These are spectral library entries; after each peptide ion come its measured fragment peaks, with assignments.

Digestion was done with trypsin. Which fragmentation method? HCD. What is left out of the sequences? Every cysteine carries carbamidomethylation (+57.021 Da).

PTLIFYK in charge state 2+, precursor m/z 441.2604
m=120.081;h=100 immonium F
m=129.102;h=51 y1-H2O
m=130.086;h=37 y1-NH3
m=136.076;h=43 immonium Y
m=147.113;h=59 y1
m=171.113;h=63 a2
m=181.097;h=33 b2-H2O
m=187.145;h=12 TL-CO internal
m=199.109;h=38 b2
m=199.181;h=30 LI-CO internal
m=215.139;h=34 TL internal
m=219.148;h=24
m=227.175;h=29 LI internal
m=233.165;h=15 IF-CO internal
m=244.092;h=16
m=261.160;h=17 IF internal
m=270.145;h=9
m=283.145;h=13
m=294.182;h=19 b3-H2O
m=303.315;h=9
m=310.176;h=54 y2
m=310.213;h=13 TLI-H2O internal
m=312.191;h=21 b3
m=325.679;h=14
m=328.224;h=29 TLI internal
m=341.180;h=14
m=357.250;h=23
m=367.152;h=9
m=374.245;h=16 LIF internal
m=425.277;h=11 b4
m=457.244;h=64 y3
m=470.262;h=19
m=475.290;h=10 TLIF internal
m=570.328;h=21 y4
m=635.361;h=8
m=650.353;h=12
m=655.320;h=11
m=683.413;h=37 y5
m=739.402;h=10
m=784.461;h=69 y6
Assignment confidence: firm

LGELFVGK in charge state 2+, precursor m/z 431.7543
m=110.071;h=23
m=120.081;h=82 immonium F
m=129.102;h=31 y1-H2O
m=130.065;h=12
m=130.087;h=16 y1-NH3
m=132.081;h=7
m=136.076;h=18
m=141.102;h=7
m=147.113;h=28 y1
m=159.092;h=23
m=169.097;h=8
m=170.060;h=22
m=171.112;h=12 b2
m=173.128;h=15
m=175.119;h=10
m=177.102;h=33
m=199.179;h=17
m=201.123;h=37
m=204.134;h=11 y2
m=205.097;h=16
m=219.149;h=20
m=227.175;h=8
m=228.134;h=7
m=231.170;h=23
m=234.145;h=8
m=244.165;h=50
m=263.139;h=100
m=294.181;h=9
m=300.154;h=7 b3
m=300.192;h=7
m=303.203;h=9 y3
m=361.027;h=10
m=418.263;h=7
m=438.235;h=18
m=543.310;h=7
m=616.399;h=13
m=657.402;h=7
m=660.367;h=9
m=692.397;h=8 y6
m=749.420;h=20 y7
Assignment confidence: firm

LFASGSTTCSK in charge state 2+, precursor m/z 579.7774
m=101.071;h=10
m=110.072;h=22
m=120.081;h=75 immonium F
m=129.102;h=35 y1-H2O
m=130.086;h=9 y1-NH3
m=147.112;h=43 y1
m=166.053;h=7
m=175.119;h=11
m=191.118;h=8
m=200.139;h=10
m=203.102;h=29 TT internal
m=215.139;h=10
m=218.150;h=100
m=219.149;h=27
m=231.098;h=22
m=233.164;h=95 a2
m=247.144;h=22
m=260.195;h=10
m=261.159;h=52 b2
m=263.105;h=42
m=320.091;h=8
m=320.161;h=9
m=333.176;h=66
m=360.142;h=7
m=362.171;h=71
m=375.205;h=18
m=394.175;h=14 y3
m=433.208;h=13
m=480.244;h=27
m=495.225;h=10 y4
m=515.280;h=28
m=555.266;h=8
m=683.310;h=13
m=740.320;h=25 y7
m=827.354;h=51 y8
m=880.384;h=12 y9-H2O
m=898.391;h=88 y9
m=926.454;h=12
m=927.451;h=21
m=1045.461;h=12 y10
Assignment confidence: firm

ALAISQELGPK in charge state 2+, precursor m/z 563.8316
m=101.072;h=10 immonium Q
m=120.081;h=14
m=129.102;h=17 y1-H2O
m=136.076;h=12
m=147.113;h=18 y1
m=157.134;h=59 a2
m=175.120;h=8
m=177.102;h=11
m=184.072;h=10
m=185.129;h=45 b2
m=186.123;h=14
m=187.144;h=11
m=205.098;h=17
m=212.067;h=8
m=214.119;h=8
m=219.149;h=8
m=246.182;h=28
m=256.166;h=26 b3
m=291.145;h=10
m=299.171;h=11
m=301.187;h=13 y3
m=319.140;h=100
m=343.198;h=16
m=360.224;h=22
m=373.188;h=8
m=390.214;h=30
m=414.270;h=8 y4
m=418.208;h=18
m=449.773;h=8
m=458.310;h=8
m=529.276;h=10
m=671.371;h=7 y6
m=672.446;h=13
m=758.406;h=55 y7
m=801.487;h=7
m=802.445;h=8
m=871.489;h=24 y8
m=898.539;h=31
m=913.473;h=7
m=942.526;h=39 y9
Assignment confidence: good

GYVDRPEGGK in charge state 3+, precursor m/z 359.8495
m=110.072;h=28
m=120.081;h=6
m=129.102;h=34 y1-H2O
m=130.086;h=20 y1-NH3
m=136.076;h=100 immonium Y
m=136.088;h=5
m=147.113;h=22 y1
m=175.118;h=9
m=193.097;h=98 a2
m=204.135;h=5 y2
m=221.092;h=9 b2
m=223.155;h=10
m=235.144;h=3
m=251.151;h=6
m=255.109;h=5
m=261.156;h=12 y3
m=300.093;h=4
m=308.606;h=5
m=322.179;h=21 y6 2+
m=328.188;h=3
m=344.624;h=4
m=371.203;h=9 VDR internal
m=379.693;h=26 y7 2+
m=429.226;h=64 y8 2+
m=469.224;h=14
m=487.251;h=7 y5
m=498.233;h=4 DRPE internal
m=569.308;h=4
m=582.308;h=14
m=597.294;h=8
m=612.269;h=4
m=630.278;h=4
m=643.349;h=3 y6
m=654.322;h=4
m=683.341;h=7
m=711.345;h=13
m=729.354;h=10
m=740.364;h=3 y7-H2O
m=741.359;h=6 y7-NH3
m=758.381;h=15 y7
Assignment confidence: firm

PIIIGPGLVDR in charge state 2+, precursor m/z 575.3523
m=101.071;h=12
m=120.081;h=67
m=129.102;h=36
m=130.086;h=19
m=136.075;h=65
m=143.118;h=45
m=147.113;h=36
m=171.113;h=29
m=172.087;h=53
m=175.119;h=35 y1
m=183.113;h=13
m=183.149;h=87 a2
m=188.081;h=15
m=199.050;h=43
m=199.180;h=14
m=200.139;h=70
m=201.124;h=14
m=211.144;h=100 b2
m=218.150;h=22
m=228.134;h=21
m=233.128;h=55
m=243.133;h=27
m=258.145;h=13
m=261.123;h=14
m=324.227;h=40 b3
m=331.234;h=14
m=343.162;h=14
m=397.200;h=13
m=656.370;h=40 y6
m=673.386;h=23
m=713.392;h=89 y7
m=775.419;h=19
m=791.383;h=14
m=792.387;h=33
m=793.387;h=59
m=826.477;h=75 y8
m=871.424;h=14
m=922.484;h=32
m=939.561;h=85 y9
m=978.464;h=16
Assignment confidence: firm